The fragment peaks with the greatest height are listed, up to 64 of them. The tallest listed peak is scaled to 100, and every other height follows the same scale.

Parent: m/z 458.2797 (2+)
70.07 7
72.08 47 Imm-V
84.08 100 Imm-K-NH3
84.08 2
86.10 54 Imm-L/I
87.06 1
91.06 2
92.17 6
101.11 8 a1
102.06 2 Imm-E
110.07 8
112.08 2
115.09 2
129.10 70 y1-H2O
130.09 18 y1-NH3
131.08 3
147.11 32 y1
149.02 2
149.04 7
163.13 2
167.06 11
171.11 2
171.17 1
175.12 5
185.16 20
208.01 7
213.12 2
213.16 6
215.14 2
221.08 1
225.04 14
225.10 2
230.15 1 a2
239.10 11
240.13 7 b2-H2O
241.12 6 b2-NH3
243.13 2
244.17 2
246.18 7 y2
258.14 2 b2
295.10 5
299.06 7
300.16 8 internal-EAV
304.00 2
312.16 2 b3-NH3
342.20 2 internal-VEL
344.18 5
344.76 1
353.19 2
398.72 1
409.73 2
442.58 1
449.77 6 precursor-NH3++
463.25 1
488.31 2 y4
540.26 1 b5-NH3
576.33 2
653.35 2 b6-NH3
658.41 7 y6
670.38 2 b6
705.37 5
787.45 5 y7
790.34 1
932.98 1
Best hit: KEAVELVK, probability 0.99
Precursor error: +1.3 ppm | Protein match: Putative outer membrane protein (VSAL_I0165, B6EPC2) | Residues: 309-316 | Precursor neutral mass: 914.545 Da | Residues whose order the peaks leave open: A3-V4, E5-L6

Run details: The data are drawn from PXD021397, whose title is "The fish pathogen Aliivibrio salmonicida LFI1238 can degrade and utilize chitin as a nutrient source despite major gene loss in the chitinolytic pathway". The biological material was derived from Aliivibrio salmonicida LFI1238. Recorded for this sample: strain: LFI1238; medium: minimal medium with 1% beta-chitin as sole carbon source; time: mid-exponential phase. Protein digestion was performed with trypsin. Fragmentation: HCD; instrument: Q Exactive.